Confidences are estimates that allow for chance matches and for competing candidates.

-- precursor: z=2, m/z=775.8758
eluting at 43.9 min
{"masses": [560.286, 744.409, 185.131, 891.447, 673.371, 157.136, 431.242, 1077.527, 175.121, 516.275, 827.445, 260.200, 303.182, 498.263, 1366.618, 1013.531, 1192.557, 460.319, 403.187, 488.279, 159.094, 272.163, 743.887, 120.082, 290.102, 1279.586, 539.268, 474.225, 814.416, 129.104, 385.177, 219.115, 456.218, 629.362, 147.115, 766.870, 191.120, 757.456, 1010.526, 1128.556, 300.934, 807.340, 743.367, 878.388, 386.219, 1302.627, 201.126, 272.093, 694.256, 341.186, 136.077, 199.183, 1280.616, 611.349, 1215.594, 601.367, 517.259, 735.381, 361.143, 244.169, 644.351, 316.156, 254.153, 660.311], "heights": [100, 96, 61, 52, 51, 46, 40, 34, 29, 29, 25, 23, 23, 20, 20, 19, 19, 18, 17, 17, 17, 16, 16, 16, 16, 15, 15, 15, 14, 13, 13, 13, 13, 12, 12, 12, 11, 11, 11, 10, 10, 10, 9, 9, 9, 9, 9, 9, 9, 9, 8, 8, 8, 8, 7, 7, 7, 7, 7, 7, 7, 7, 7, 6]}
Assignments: 157.14 is a2, 159.09 is immonium W, 175.12 is y1, 185.13 is b2, 244.17 is a3, 254.15 is b3-18, 272.09 is int(SSD-18), 272.16 is b3, 290.10 is int(SSD), 303.18 is y2, 341.19 is b4-18, 361.14 is int(ASSD), 431.24 is y3, 456.22 is b5-18, 474.23 is b5, 539.27 is y8(2+), 560.29 is y4, 660.31 is b6, 673.37 is y5, 744.41 is y6, 766.87 is prec-18(2+), 807.34 is b7, 827.45 is y7-64, 878.39 is b8, 891.45 is y7, 1013.53 is y8-64, 1077.53 is y8, 1128.56 is y9-64, 1192.56 is y9, 1215.59 is y10-64, 1279.59 is y10, 1302.63 is y11-64, 1366.62 is y11
Call: LASSDWM(ox)AIEQQR
Posterior probability: 99%
Mods: oxidation on M7 | Molecular formula: C65H103N19O23S | Calculated monoisotopic mass: 1549.7195 Da | Precursor mass error: +11.3 ppm | Matched intensity: 69% | Bonds covered: 11 of 12 | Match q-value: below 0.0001

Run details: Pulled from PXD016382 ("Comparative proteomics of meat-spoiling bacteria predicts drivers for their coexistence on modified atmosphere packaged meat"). Proteins were digested with trypsin. The instrument was Q Exactive HF-X, and the fragmentation method was HCD.